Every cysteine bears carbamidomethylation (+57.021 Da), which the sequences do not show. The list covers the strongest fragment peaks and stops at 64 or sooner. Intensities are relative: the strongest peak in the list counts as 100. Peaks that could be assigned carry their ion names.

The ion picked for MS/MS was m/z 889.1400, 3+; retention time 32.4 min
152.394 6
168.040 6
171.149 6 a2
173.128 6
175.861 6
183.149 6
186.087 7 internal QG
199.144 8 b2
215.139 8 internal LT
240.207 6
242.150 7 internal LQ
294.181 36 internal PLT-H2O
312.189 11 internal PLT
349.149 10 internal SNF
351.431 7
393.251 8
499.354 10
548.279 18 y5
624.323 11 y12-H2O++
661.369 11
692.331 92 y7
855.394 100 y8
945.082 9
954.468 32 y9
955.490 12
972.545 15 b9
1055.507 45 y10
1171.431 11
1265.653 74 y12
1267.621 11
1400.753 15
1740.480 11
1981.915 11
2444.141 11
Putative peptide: VVSNFILQALQGEPLTVYGSGSQTR at M+1, good
PTMs: none
Formula: C118H190N32O38
Monoisotopic mass: 2663.3919 Da
Matched intensity: 74%
Backbone bonds with an ion: 8 of 24
Organism: Homo sapiens

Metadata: The biological material was derived from Homo sapiens. Sample details: strain: HEK293T; material: virus-like particles; genotype: GAG-eDHFR bait; treatment: methotrexate-linked reversine. Protease: trypsin. Method used for fragmentation: HCD.